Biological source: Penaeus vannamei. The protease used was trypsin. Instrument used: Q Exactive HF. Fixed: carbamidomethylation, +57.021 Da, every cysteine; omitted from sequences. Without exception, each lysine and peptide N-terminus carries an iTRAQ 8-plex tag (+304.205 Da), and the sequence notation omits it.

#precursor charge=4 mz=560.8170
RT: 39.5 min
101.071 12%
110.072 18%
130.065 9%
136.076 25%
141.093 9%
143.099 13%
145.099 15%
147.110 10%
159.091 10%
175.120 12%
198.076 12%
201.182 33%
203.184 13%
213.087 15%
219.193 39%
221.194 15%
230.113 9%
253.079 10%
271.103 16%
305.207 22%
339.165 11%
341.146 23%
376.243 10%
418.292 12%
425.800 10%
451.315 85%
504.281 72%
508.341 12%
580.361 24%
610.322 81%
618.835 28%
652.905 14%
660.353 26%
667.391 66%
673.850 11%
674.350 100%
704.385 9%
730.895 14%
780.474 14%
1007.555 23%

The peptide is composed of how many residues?
14 amino acid residues.

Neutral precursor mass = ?
2239.239 Da = 4 × (m/z − 1.00728).

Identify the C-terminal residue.
That is lysine (K).

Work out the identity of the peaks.
101.071 -> imm(Q); 213.087 -> internal PD; 341.146 -> internal PDQ; 451.315 -> y1; 504.281 -> b6 2+; 580.361 -> y2; 610.322 -> b8 2+; 667.391 -> y3; 674.350 -> b9 2+; 730.895 -> b10 2+; 780.474 -> y4; 1007.555 -> b6

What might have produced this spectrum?
RNVFGEPDQLISEK
Probability correct: 99%